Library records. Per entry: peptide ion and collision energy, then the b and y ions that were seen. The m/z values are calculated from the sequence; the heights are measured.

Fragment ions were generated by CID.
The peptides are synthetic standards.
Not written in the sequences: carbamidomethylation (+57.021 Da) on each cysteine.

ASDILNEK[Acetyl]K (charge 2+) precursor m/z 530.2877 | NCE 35
159.076 20 b2+
274.103 200 b3+
317.218 140 y2+
387.187 300 b4+
393.740 10 y6++
446.261 150 y3+
451.253 140 y7++
494.769 90 y8++
500.271 400 b5+
560.304 779 y4+
614.314 70 b6+
673.388 999 y5+
743.357 40 b7+
786.472 190 y6+
901.499 250 y7+
913.463 140 b8+

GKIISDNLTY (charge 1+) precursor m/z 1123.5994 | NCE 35
396.213 60 y3+
412.292 90 b4+
499.324 60 b5+
510.256 10 y4+
614.351 310 b6+
712.315 60 y6+
728.394 180 b7+
825.399 130 y7+
841.478 759 b8+
938.483 40 y8+
942.525 999 b9+

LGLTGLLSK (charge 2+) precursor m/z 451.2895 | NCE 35
147.113 20 y1+
171.113 140 b2+
234.145 90 y2+
284.197 140 b3+
347.229 70 y3+
366.237 240 y7++
385.245 170 b4+
442.266 999 b5+
460.313 40 y4+
517.334 460 y5+
555.350 40 b6+
618.382 709 y6+
668.434 50 b7+
731.466 380 y7+
755.466 20 b8+
788.488 350 y8+

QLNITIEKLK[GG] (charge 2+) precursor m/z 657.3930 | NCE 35
242.150 160 b2+
261.156 150 y1+
356.193 180 b3+
372.734 40 y5++
374.240 40 y2+
423.258 30 y6++
469.277 250 b4+
470.777 90 b8++
479.800 30 y7++
502.335 240 y3+
527.319 70 b9++
536.822 210 y8++
570.325 130 b5+
593.364 110 y9++
631.377 999 y4+
683.409 70 b6+
744.461 380 y5+
812.451 80 b7+
845.509 959 y6+
940.546 50 b8+
958.593 170 y7+
1053.630 350 b9+
1072.636 300 y8+
1185.720 40 y9+

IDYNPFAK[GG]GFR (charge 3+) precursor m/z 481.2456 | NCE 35
175.119 30 y1+
229.118 250 b2+
311.177 120 y4++
322.187 50 y2+
346.696 200 y5++
379.209 310 y3+
392.182 30 b3+
420.230 40 y6++
468.756 500 y7++
506.225 100 b4+
525.778 150 y8++
532.264 60 b8++
560.775 10 b9++
603.277 120 b5+
607.309 999 y9++
621.347 170 y4+
664.823 709 y10++
692.384 230 y5+
750.346 50 b6+
821.383 30 b7+
839.452 10 y6+
936.505 150 y7+

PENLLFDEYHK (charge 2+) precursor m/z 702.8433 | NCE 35
227.103 110 b2+
284.172 90 y2+
341.146 410 b3+
346.156 20 y5++
447.235 120 y3+
454.230 260 b4+
476.232 30 y7++
532.774 20 y8++
567.314 290 b5+
576.278 380 y4+
589.796 190 y9++
629.791 160 b10++
654.317 120 y10++
691.305 360 y5+
714.382 70 b6+
829.409 260 b7+
838.373 999 y6+
951.457 739 y7+
958.452 40 b8+
1064.541 140 y8+
1121.515 80 b9+
1178.584 310 y9+
1258.574 160 b10+
1307.627 30 y10+

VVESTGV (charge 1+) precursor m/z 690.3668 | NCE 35
199.144 89 b2+
276.155 155 y3+
328.187 511 b3+
363.187 533 y4+
415.219 466 b4+
492.230 799 y5+
516.266 999 b5+
573.288 999 b6+

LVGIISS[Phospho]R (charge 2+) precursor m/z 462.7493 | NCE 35
175.119 20 y1+
213.160 360 b2+
270.181 110 b3+
271.620 10 y4++
342.117 20 y2+
356.673 60 y6++
383.265 320 b4+
406.207 40 y7++
429.149 130 y3+
496.349 110 b5+
542.233 569 y4+
583.381 20 b6+
655.317 40 y5+
712.339 999 y6+
811.407 20 y7+

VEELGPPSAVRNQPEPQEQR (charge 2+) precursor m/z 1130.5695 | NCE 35
358.161 20 b3+
432.220 20 y3+
568.309 20 b11++
625.319 20 b6+
641.318 40 y10++
657.331 879 y5+
690.853 20 y11++
726.371 140 y12++
786.374 20 y6+
809.404 30 b8+
818.414 20 y14++
850.934 30 b16++
866.940 160 y15++
880.441 20 b9+
883.427 340 y7+
895.451 140 y16++
951.993 999 y17++
979.509 30 b10+
1011.485 50 y8+
1016.514 799 y18++
1249.654 100 b12+
1281.629 10 y10+
1377.712 230 b13+
1474.765 20 b14+
1538.767 60 y13+
1603.807 679 b15+
1828.919 20 b17+
1957.961 190 b18+